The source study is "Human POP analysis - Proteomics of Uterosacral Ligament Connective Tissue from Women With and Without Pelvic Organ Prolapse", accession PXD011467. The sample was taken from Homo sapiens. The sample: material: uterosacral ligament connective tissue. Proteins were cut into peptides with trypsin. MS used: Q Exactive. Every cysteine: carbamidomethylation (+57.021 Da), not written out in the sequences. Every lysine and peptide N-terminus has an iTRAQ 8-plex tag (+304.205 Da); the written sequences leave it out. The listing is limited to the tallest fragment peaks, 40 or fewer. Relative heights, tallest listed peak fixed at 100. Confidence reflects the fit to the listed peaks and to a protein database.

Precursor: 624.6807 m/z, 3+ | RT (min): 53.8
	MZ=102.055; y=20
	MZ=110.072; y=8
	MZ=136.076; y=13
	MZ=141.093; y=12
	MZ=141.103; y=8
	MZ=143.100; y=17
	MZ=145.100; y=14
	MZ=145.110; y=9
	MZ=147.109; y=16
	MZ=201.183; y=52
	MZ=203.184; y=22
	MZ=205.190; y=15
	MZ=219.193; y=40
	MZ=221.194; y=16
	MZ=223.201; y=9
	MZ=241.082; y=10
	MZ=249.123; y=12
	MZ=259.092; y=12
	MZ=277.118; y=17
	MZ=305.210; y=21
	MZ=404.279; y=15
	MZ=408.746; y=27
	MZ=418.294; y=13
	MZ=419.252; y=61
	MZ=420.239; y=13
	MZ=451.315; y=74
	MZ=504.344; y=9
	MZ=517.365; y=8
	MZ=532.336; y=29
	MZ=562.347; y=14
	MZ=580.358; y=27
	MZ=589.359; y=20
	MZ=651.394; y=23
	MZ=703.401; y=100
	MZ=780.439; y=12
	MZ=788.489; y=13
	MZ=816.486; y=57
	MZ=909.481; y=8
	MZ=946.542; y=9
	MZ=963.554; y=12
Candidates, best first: {"NIGNLFEEAEK": 0.99}
Molecular formula: C69[13C]14H134N20[15N]2O26
Monoisotopic mass: 1871.0250 Da
Mass error: -2.5 ppm
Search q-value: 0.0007
Protein match: Laminin subunit beta-1 (LAMB1, P07942)
Measured neutral mass: 1871.020 Da
What each peak is:
* 102.055 = imm. E
* 241.082 = internal-EE-H2O
* 249.123 = internal-FE-CO
* 259.092 = internal-EE
* 277.118 = internal-FE
* 305.210 = cleaved tag
* 419.252 = b1
* 451.315 = y1
* 504.344 = a2
* 532.336 = b2
* 562.347 = y2-H2O
* 580.358 = y2
* 589.359 = b3
* 651.394 = y3
* 703.401 = b4
* 780.439 = y4
* 788.489 = a5
* 816.486 = b5
* 909.481 = y5
* 963.554 = b6